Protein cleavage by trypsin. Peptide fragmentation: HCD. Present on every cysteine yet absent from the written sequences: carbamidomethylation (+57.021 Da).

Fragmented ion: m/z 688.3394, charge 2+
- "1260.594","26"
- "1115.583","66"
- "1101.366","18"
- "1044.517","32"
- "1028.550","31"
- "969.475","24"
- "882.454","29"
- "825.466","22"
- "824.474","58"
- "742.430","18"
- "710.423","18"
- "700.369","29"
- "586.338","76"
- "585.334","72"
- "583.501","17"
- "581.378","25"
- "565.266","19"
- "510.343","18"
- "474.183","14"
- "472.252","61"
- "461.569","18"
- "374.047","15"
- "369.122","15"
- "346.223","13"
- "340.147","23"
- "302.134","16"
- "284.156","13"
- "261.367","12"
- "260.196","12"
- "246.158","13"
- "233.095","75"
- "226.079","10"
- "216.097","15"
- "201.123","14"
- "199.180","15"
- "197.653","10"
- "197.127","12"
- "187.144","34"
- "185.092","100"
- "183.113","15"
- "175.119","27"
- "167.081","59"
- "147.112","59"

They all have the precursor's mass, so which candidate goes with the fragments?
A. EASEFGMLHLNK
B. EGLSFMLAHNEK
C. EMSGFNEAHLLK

Candidate C. Counting the matched b and y ions gives 1 for A, 1 for B and 8 for C.

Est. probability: 0.99
Peak identities:
m/z 147.112: y1+
m/z 233.095: a2+
m/z 260.196: y2+
m/z 510.343: y4+
m/z 581.378: y5+
m/z 710.423: y6+
m/z 824.474: y7+
m/z 1028.550: y9+
m/z 1115.583: y10+